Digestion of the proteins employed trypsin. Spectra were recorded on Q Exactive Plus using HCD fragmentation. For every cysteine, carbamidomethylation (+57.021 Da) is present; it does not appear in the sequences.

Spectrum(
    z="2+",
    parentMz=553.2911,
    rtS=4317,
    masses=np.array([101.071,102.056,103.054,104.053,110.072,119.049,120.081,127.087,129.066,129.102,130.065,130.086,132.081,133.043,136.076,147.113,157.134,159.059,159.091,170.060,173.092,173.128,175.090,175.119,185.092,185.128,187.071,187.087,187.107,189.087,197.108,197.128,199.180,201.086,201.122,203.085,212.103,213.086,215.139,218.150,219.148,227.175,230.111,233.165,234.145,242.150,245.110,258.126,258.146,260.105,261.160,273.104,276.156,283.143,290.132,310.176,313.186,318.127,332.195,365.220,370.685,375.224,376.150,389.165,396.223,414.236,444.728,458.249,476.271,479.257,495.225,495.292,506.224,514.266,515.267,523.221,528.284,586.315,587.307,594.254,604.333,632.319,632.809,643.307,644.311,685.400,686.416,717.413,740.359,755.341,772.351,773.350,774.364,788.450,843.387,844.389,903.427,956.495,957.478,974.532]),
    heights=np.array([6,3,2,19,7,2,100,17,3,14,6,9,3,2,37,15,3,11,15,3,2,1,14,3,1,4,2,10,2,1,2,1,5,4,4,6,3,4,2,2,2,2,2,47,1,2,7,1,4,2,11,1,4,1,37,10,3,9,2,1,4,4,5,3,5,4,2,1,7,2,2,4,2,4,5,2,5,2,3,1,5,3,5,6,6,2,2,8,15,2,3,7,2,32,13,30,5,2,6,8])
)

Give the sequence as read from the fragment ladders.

Taking the precursor at m/z 553.2911 with its charge of 2+, we get a neutral mass of 1104.568 Da.

y ladder (C-terminus first), start = water + proton (19.018):
y1 147.113: +128.095 = K
y2 276.156: +129.043 = E
y3 375.224: +99.068 = V
y4 476.271: +101.047 = T
y5 604.333: +128.062 = Q
y6 717.413: +113.080 = L/I
y7 788.450: +71.037 = A
y8 974.532: +186.082 = W
Spacing between the final y ion and MH+: 131.04 = M

The b series goes from the N-terminus, and its starting value is a proton (1.007):
b2 318.127: +317.120 = maybe M + W; order not shown
b3 389.165: +71.038 = A

MWALQTVEK, calculated mass 1104.564 Da, is the peptide that was matched. Caveat: nothing in these steps tells L from I.

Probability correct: 0.99
Peak assignments: y1 at 147.113; y2 at 276.156; y3 at 375.224; y4 at 476.271; y5 at 604.333; y6 at 717.413; y7 at 788.450; y8 at 974.532; b2 at 318.127; b3 at 389.165; y1-18 at 129.102; y1-17 at 130.086; y2-18 at 258.146; y5-18 at 586.315; y5-17 at 587.307; y8-17^2+ at 479.257; a2 at 290.132; internal ALQ at 313.186; internal ALQT at 414.236; immonium Q at 101.071; immonium E at 102.056; immonium M at 104.053; immonium W at 159.091